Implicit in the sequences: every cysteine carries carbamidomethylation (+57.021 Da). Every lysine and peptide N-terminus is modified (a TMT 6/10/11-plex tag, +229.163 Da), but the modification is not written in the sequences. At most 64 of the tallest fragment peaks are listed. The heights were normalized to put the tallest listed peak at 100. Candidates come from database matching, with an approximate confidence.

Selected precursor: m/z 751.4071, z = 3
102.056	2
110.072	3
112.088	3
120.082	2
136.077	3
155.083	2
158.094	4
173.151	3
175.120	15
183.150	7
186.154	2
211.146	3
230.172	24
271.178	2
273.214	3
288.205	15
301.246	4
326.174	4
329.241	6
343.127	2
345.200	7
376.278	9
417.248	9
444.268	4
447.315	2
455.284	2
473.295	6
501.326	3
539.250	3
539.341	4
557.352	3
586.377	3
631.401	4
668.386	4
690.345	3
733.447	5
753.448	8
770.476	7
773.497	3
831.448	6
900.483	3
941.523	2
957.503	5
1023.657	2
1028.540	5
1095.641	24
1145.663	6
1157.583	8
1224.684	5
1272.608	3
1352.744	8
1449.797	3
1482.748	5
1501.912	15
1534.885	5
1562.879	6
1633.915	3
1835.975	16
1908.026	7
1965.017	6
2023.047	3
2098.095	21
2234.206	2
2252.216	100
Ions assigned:
| m/z | ion |
|---|---|
| 175.120 | y1+ |
| 288.205 | y2+ |
| 417.248 | y3+ |
| 690.345 | y6+ |
| 900.483 | y8+ |
| 957.503 | y9+ |
| 1028.540 | y10+ |
| 1157.583 | y11+ |
| 1272.608 | y12+ |
| 1482.748 | y14+ |
| 1908.026 | y18+ |
| 345.200 | b1+ |
| 444.268 | b2+ |
| 557.352 | b3+ |
| 770.476 | b5+ |
| 1095.641 | b8+ |
| 1224.684 | b9+ |
| 1352.744 | b11+ |
| 1449.797 | b12+ |
| 1562.879 | b13+ |
| 1633.915 | b14+ |
| 1835.975 | b16+ |
| 1965.017 | b17+ |
| 158.094 | y1-NH3+ |
| 271.178 | y2-NH3+ |
| 539.341 | b3-H2O+ |
| 753.448 | b5-NH3+ |
| 1534.885 | a13+ |
| 2252.216 | precursor+ |
| 155.083 | internal GP |
| 183.150 | internal PI-CO |
| 211.146 | internal PI |
| 326.174 | internal PID |
| 102.056 | E immonium |
| 112.088 | R-NH3 immonium |
| 230.172 | intact tag |
Call: DVLGRPIDEAGPIASDELR, probability 99%
Mods: only the fixed ones | Chemical formula: C94[13C]4H163N26[15N]O33 | Bond coverage: 15 of 18 | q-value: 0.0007 | Taxon: Cupriavidus necator | Peptide ends: one end was not made by the enzyme

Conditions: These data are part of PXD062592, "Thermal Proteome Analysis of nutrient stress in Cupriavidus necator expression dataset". The biological source of the sample is Cupriavidus necator H16. The sample: strain: H16; material: cells. Digested with trypsin. Recorded on Q Exactive. Note that fragments of known charge are reported as if singly charged.